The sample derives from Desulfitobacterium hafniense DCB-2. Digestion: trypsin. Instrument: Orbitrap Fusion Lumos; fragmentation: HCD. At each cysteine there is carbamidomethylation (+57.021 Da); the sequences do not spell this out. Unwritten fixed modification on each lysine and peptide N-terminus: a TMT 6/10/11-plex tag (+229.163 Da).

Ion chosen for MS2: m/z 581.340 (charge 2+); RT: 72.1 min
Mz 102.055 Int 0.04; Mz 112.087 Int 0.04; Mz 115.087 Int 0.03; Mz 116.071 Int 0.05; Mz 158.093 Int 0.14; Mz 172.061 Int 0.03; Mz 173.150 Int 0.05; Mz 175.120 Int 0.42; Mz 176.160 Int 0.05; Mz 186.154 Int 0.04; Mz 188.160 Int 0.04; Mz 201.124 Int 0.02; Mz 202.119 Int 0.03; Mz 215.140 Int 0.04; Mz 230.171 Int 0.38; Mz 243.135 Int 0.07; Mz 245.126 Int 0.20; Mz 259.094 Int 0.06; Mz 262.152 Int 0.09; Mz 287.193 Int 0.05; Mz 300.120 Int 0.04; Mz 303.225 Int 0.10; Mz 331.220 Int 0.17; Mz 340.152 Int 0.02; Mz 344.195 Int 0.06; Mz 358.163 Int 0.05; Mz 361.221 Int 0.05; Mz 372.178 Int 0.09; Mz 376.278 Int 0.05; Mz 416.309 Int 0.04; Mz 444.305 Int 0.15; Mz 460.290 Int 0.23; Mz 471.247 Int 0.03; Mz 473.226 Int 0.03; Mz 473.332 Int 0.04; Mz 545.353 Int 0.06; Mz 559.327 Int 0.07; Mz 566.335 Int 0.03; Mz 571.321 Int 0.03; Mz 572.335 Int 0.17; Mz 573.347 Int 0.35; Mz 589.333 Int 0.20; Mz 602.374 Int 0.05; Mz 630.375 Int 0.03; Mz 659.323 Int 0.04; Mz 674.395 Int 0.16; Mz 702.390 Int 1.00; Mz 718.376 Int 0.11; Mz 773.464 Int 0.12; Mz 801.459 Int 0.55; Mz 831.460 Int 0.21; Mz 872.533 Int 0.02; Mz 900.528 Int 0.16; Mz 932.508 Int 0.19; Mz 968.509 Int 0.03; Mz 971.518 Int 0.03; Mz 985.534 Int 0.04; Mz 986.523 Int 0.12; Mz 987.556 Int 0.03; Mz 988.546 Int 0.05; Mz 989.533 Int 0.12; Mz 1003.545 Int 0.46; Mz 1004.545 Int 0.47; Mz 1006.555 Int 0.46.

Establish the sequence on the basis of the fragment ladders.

The 2+ precursor ion, m/z 581.340, has neutral mass 1160.665 Da.

Stepping through the y ions from the C-terminus, beginning from water plus a proton (19.018):
y1 175.120: +156.102 = R
y2 262.152: +87.032 = S
y3 361.221: +99.069 = V
y4 460.290: +99.069 = V
y5 589.333: +129.043 = E
y6 718.376: +129.043 = E
y7 831.460: +113.084 = L/I
Delta mass, final y ion to intact peptide (MH+): 330.21 = T with the terminal +229.16

From the N-terminus, the b series, with one proton (1.007) as its origin:
b1 331.220: +330.213 = T with the terminal +229.16
b2 444.305: +113.085 = L/I
b3 573.347: +129.042 = E
b4 702.390: +129.043 = E
b5 801.459: +99.069 = V
b6 900.528: +99.069 = V
b7 987.556: +87.028 = S
Subtract the last b ion from the whole peptide (MH+, less water): 156.11 = R

Peptide: TLEEVVSR | calculated mass: 1160.660 Da. Note that the steps do not separate L from I.

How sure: very high, 99%
Fragment matches:
102.055,imm(E)
112.087,imm(R-NH3)
158.093,y1-NH3
175.120,y1
215.140,internal-LE-CO
230.171,tag ion
243.135,internal-LE
245.126,y2-NH3
259.094,internal-EE
262.152,y2
303.225,a1
331.220,b1
340.152,internal-EEV-H2O
344.195,y3-NH3
358.163,internal-EEV
361.221,y3
372.178,internal-LEE
416.309,a2
444.305,b2
460.290,y4
471.247,internal-LEEV
545.353,a3
571.321,y5-H2O
572.335,p-H2O(2+)
573.347,b3
589.333,y5
674.395,a4
702.390,b4
718.376,y6
773.464,a5
801.459,b5
831.460,y7
872.533,a6
900.528,b6
987.556,b7